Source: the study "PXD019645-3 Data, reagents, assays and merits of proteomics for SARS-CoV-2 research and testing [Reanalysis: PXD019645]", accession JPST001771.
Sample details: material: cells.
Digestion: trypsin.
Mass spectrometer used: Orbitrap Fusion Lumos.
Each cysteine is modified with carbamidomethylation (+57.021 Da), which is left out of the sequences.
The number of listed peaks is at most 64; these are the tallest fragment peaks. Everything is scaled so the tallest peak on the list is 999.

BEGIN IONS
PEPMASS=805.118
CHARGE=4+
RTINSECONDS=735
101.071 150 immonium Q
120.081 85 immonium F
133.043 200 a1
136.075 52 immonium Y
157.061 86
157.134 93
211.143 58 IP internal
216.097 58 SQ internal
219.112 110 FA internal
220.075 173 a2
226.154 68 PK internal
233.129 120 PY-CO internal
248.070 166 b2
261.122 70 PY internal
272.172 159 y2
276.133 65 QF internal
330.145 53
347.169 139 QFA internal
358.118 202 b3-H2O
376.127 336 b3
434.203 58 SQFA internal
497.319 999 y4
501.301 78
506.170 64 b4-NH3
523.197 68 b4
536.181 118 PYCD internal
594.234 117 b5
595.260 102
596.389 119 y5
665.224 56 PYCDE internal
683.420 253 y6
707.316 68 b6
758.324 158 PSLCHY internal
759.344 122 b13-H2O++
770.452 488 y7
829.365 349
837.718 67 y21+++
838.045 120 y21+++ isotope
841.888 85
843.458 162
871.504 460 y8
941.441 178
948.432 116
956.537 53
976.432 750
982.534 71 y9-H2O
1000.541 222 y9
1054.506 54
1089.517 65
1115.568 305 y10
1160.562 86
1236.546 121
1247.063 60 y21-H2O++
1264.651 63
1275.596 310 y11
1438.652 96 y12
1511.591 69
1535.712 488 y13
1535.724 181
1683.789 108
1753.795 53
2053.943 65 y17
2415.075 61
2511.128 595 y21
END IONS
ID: CSQFAIPSLCHYAFPYCDETSSVPKPR
Reliability: 0.99
Mods: only the fixed ones | Molecular formula: C142H209N37O43S3 | Explained intensity: 72% | Bonds covered: 17 of 26 | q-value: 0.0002 | Measured neutral mass: 3216.443 Da | Order not shown by the fragments: C1-S2, P7-C10, H11-F14, P24-K25, P26-R27